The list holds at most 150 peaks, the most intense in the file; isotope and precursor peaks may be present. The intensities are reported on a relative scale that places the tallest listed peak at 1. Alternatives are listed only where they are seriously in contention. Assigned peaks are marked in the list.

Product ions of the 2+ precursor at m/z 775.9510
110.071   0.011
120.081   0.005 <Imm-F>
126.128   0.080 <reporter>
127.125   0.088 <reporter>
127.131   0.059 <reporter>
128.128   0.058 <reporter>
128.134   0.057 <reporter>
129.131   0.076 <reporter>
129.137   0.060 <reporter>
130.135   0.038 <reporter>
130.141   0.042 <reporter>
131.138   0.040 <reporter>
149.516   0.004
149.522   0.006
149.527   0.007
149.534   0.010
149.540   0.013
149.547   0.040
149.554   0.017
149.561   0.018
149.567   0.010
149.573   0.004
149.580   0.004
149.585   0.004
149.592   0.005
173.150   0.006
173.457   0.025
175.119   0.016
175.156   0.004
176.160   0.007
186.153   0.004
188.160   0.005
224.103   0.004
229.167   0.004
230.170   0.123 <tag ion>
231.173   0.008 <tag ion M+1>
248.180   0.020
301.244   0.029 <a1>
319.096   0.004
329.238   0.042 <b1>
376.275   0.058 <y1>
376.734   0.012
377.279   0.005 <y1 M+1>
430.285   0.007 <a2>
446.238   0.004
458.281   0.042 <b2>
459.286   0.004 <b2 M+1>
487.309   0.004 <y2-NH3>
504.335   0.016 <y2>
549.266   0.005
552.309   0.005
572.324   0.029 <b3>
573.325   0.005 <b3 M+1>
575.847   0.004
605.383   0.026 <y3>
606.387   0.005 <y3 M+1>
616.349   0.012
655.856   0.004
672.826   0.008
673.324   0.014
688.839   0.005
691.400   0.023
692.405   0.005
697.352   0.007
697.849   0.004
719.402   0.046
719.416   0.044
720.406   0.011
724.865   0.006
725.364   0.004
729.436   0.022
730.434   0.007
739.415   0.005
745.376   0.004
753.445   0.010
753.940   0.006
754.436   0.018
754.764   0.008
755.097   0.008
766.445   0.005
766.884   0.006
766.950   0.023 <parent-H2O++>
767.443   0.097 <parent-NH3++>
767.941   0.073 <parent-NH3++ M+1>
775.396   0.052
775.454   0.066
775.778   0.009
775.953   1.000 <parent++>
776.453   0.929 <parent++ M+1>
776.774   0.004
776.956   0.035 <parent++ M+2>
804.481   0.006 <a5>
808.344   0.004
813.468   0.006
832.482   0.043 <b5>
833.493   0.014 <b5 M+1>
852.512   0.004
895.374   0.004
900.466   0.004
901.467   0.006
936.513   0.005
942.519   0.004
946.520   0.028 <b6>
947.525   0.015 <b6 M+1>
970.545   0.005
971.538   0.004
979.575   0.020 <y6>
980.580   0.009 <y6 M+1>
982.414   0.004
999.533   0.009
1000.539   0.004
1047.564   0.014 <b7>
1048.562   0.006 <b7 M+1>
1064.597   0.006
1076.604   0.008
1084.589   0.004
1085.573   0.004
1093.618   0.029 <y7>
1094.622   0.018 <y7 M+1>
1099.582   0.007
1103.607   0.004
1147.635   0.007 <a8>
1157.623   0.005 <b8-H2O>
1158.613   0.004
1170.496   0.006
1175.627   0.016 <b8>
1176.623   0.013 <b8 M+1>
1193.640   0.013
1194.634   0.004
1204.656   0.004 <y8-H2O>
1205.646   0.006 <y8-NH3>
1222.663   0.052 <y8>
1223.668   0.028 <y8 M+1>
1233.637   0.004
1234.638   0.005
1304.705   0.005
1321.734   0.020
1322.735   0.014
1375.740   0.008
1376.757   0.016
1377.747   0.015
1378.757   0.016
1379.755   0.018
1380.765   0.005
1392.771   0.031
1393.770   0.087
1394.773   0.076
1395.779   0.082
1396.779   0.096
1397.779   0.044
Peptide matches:
- (tmt)-VENFINTQK(tmt)	99%
Chemical formula: C64[13C]8H117N15[15N]2O20; Calculated monoisotopic mass: 1549.8870 Da; Bond coverage: 7 of 8; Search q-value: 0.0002; Species: Homo sapiens; Observed mass: 1549.887 Da

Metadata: This one is from Homo sapiens. The sample: material: sperm from semen; clinical group: normal. Proteolysis was carried out with trypsin. Setup: Orbitrap Fusion, HCD.